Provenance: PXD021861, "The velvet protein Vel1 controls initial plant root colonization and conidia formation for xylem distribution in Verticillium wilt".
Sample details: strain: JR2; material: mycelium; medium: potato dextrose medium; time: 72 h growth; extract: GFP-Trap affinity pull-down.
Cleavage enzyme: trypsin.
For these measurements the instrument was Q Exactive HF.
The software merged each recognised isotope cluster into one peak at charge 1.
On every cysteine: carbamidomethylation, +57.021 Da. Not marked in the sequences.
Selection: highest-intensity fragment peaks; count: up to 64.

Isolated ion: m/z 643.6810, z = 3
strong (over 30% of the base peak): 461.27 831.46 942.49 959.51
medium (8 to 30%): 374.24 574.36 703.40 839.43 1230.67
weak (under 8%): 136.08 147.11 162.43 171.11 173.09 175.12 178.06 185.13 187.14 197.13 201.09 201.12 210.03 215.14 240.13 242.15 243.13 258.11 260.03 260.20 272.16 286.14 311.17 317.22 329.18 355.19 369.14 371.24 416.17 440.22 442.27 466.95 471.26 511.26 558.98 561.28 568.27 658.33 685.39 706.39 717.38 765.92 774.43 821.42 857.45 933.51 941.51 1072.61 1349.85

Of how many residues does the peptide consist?
It has 21 residues.

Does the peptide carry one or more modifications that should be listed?
None to report.

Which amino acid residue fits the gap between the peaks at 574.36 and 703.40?
It works out to 129.04, which fits glutamate (E) (residue mass 129.04).

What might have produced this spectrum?
GAEGTLGLSAIQGAELSGGLK (very high, 99%)

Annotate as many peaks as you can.
147.11 (y1) | 260.20 (y2) | 317.22 (y3) | 374.24 (y4) | 461.27 (y5) | 574.36 (y6) | 703.40 (y7) | 774.43 (y8) | 831.46 (y9) | 959.51 (y10) | 1072.61 (y11) | 1230.67 (y13) | 258.11 (b3) | 416.17 (b5) | 857.45 (b10) | 685.39 (y7-H2O) | 941.51 (y10-H2O) | 942.49 (y10-NH3) | 471.26 (y10-H2O 2+) | 511.26 (b6-H2O) | 568.27 (b7-H2O) | 839.43 (b10-H2O) | 171.11 (internal LG) | 173.09 (internal AE-CO) | 185.13 (internal AI) | 187.14 (internal TL-CO) | 197.13 (internal TL-H2O) | 201.09 (internal AE) | 201.12 (internal LS) | 215.14 (internal TL) | 242.15 (internal IQ) | 243.13 (internal EL) | 272.16 (internal GTL) | 329.18 (internal GTLG)

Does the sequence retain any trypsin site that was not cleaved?
No site was missed.